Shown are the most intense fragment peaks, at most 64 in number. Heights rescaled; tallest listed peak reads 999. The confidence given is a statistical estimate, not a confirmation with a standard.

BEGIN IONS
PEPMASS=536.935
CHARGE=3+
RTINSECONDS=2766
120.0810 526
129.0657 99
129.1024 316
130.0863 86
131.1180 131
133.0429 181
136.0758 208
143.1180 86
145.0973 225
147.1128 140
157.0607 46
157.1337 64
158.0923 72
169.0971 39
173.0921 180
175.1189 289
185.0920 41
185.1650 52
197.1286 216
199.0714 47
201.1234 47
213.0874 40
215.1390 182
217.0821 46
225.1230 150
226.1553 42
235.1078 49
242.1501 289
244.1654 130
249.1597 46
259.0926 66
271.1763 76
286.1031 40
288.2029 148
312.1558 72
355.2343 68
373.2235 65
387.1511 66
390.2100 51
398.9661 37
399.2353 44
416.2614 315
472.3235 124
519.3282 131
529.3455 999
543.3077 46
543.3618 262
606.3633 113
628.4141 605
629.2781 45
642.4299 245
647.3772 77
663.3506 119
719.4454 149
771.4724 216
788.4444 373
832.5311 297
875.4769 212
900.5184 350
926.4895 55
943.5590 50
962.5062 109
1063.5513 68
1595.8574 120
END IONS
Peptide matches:
  ELSSETSSC[+57.0215]VLQIR (99%)
PTMs: carbamidomethylation on C9 | Chemical formula: C65H113N19O26S | Calculated mass: 1607.7825 Da | Share of listed intensity explained: 40% | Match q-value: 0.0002 | Measured neutral mass: 1607.783 Da | Order taken from the database: E1-E5
Peaks accounted for: [(529.3455, "y4"), (628.4141, "y5"), (788.4444, "y6"), (416.2614, "y3"), (175.1189, "y1"), (875.4769, "y7"), (215.1390, "a2"), (133.0429, "imm. C(cam)"), (225.1230, "b2-H2O"), (288.2029, "y2"), (962.5062, "y8"), (271.1763, "y2-NH3"), (312.1558, "b3-H2O"), (158.0923, "y1-NH3"), (1063.5513, "y9"), (629.2781, "b6-H2O"), (399.2353, "y3-NH3")]
Probably mixed in: LQLLSPFKK (2+, m/z 537.34): y1 147.1128, b2 242.1501, b3 355.2343, y4 519.3282, y5 606.3633, y6 719.4454, y7 832.5311

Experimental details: Derived from Schistosoma mansoni. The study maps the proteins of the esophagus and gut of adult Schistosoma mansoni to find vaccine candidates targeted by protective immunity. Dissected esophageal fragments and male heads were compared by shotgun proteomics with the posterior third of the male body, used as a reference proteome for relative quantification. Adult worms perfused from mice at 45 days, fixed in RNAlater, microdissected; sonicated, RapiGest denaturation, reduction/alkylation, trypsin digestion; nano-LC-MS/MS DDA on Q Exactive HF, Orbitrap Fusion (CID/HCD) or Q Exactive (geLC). Recorded for this sample: material: esophageal fragment; time: adult, 45 days after mouse infection. The protease here was trypsin.